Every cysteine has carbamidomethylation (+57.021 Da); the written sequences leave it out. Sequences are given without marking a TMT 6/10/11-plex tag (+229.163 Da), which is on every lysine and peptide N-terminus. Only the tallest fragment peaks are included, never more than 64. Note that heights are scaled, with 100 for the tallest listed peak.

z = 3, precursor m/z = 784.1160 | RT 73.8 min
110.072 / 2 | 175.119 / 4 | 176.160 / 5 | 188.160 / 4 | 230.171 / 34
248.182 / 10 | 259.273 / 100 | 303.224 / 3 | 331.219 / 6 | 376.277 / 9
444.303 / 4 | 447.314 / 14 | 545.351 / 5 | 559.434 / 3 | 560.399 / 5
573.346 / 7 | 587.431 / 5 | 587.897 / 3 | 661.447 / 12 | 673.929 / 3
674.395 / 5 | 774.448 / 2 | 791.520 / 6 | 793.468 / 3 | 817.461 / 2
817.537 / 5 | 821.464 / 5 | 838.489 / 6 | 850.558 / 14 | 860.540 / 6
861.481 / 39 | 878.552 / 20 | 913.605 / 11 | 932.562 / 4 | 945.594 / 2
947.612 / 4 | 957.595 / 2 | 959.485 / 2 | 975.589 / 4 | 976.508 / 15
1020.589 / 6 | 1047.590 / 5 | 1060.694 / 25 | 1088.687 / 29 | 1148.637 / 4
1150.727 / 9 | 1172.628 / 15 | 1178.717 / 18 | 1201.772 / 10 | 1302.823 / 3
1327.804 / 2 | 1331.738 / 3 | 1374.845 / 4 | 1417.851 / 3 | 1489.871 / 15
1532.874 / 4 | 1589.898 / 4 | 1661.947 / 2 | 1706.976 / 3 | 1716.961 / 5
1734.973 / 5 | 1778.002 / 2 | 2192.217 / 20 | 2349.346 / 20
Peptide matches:
1. TLETFKPVN[Deamidated]SGTLASLGR	99%
Modifications: deamidation on N9
Intensity explained: 34%
Bond coverage: 12 of 17
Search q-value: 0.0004
Source protein: NADH dehydrogenase-like protein YjlD (yjlD, P80861)
Residues: 333-350
Taxon: Bacillus subtilis
Measured neutral mass: 2349.326 Da
Order not fixed by the main ion series: P7-V8, L13-G17
Ion assignments:
y1: 175.119
y8: 774.448
y9: 861.481
y10: 976.508
y12: 1172.628
y15: 1778.002
b1: 331.219
b2: 444.303
b3: 573.346
b4: 674.395
b5: 821.464
b6: 1178.717
b8: 1374.845
b9: 1489.871
b11^2: 817.461
b12: 1734.973
y10-17: 959.485
b12-18: 1716.961
a1: 303.224
a3: 545.351
a5: 793.468
a6: 1150.727
a12: 1706.976
intact tag: 230.171

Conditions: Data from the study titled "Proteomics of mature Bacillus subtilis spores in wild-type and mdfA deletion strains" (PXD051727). Sample species: Bacillus subtilis PY79. Sample details: strain: PY79; material: mature spores; extract: high pH reversed-phase peptide fraction; fraction: 7. Protease for the digest: trypsin. MS instrument: Orbitrap Fusion.